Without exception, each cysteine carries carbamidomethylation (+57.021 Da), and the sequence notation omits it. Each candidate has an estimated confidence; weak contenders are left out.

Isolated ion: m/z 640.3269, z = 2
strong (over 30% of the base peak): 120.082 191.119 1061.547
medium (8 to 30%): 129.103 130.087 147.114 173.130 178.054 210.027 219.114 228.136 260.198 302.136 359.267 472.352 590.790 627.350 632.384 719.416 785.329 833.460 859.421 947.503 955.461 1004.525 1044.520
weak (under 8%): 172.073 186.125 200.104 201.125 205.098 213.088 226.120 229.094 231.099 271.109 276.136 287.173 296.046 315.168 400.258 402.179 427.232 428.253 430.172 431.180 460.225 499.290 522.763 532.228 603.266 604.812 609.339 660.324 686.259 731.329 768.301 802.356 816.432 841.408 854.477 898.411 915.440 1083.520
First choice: AFGGNNSCLVIK [0.99]
PTMs: only the fixed ones
Molecular formula: C55H90N16O17S
Calculated mass: 1278.6391 Da
Cleavages seen: 11 of 11
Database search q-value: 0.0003
Precursor neutral mass: 1278.639 Da
Peak assignments:
y1: 147.114
y2: 260.198
y3: 359.267
y4: 472.352
y5: 632.384
y6: 719.416
y7: 833.460
y8: 947.503
y9: 1004.525
y10: 1061.547
y11++: 604.812
b2: 219.114
b3: 276.136
y1-H2O: 129.103
y1-NH3: 130.087
y7-NH3: 816.432
y10-NH3: 1044.520
y10-NH3++: 522.763
b5-NH3: 430.172
a2: 191.119
internal GN: 172.073
internal FG: 205.098
internal NN: 229.094
internal SCLV: 460.225
imm F: 120.082

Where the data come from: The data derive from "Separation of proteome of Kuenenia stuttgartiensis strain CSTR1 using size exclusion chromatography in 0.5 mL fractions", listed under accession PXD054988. The sample material stems from Candidatus Kuenenia stuttgartensis. Sample conditions: run type: fraction series; strain: CSTR1; material: cell extract; extract: size exclusion fraction F17 (0.5 mL); fraction: F17. Enzymatic digestion was performed using trypsin. The mass spectrometer used was Orbitrap Fusion, with HCD as the fragmentation method.